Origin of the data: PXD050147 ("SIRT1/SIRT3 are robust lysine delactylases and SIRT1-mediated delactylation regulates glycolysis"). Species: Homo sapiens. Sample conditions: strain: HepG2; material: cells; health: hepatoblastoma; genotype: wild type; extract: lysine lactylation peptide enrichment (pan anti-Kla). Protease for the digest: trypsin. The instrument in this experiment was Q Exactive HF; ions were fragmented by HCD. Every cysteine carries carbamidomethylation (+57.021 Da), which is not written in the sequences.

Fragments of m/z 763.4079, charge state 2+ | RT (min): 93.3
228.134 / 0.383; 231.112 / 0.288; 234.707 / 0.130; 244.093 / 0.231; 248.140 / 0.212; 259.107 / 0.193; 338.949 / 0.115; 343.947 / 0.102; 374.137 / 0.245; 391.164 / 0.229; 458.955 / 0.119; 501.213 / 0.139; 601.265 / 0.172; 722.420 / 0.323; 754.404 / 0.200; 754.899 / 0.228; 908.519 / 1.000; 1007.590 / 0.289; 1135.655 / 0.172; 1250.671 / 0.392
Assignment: QFDQVSVFK(+72.02)SIR
Est. probability: 40%
Peak identities:
228.134 / 0.383 <internal QV>; 231.112 / 0.288 <?>; 234.707 / 0.130 <?>; 244.093 / 0.231 <internal DQ>; 248.140 / 0.212 <a2>; 259.107 / 0.193 <b2-NH3>; 338.949 / 0.115 <?>; 343.947 / 0.102 <?>; 374.137 / 0.245 <b3-NH3>; 391.164 / 0.229 <b3>; 458.955 / 0.119 <?>; 501.213 / 0.139 <b4-H2O>; 601.265 / 0.172 <b5-NH3>; 722.420 / 0.323 <y5>; 754.404 / 0.200 <precursor-H2O²⁺>; 754.899 / 0.228 <precursor-NH3²⁺>; 908.519 / 1.000 <y7>; 1007.590 / 0.289 <y8>; 1135.655 / 0.172 <y9>; 1250.671 / 0.392 <y10>